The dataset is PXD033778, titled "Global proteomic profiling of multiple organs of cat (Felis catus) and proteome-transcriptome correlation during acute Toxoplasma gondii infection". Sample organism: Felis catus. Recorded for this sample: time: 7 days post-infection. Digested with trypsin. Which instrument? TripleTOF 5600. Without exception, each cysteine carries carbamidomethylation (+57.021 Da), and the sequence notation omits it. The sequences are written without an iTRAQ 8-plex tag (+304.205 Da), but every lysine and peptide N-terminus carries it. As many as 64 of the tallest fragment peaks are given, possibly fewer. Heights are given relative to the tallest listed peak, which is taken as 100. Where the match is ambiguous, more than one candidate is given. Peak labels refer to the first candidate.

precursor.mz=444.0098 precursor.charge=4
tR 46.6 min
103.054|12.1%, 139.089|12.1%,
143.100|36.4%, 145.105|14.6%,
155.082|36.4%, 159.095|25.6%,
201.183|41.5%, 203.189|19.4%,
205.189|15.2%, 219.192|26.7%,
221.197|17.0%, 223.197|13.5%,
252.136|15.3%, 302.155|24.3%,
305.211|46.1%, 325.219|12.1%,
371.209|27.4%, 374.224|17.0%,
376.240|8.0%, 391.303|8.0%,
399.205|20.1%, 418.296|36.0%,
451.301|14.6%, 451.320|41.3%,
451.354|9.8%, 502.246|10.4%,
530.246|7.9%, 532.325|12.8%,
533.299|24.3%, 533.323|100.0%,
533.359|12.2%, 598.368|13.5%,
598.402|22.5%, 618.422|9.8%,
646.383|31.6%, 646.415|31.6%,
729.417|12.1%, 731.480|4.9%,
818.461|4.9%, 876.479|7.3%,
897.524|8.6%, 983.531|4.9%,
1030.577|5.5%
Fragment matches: 252.136 = internal PPG | 305.211 = tag ion | 399.205 = internal PPGF | 418.296 = b1 | 451.320 = y1 | 530.246 = internal PPGFM | 533.323 = b2 | 618.422 = a3 | 646.415 = b3 | 729.417 = y3 | 876.479 = y4 | 897.524 = b6 | 1030.577 = y6
Best match: LDLPPGFMFK (very strong)
Monoisotopic mass: 1772.0156 Da; Explained intensity: 39%; Bonds covered: 7 of 9; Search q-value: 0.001; Source protein: Bridging integrator 1 (BIN1, A0ABI7YY02); Precursor neutral mass: 1772.010 Da; Order not shown by the fragments: P5-G6, M8-F9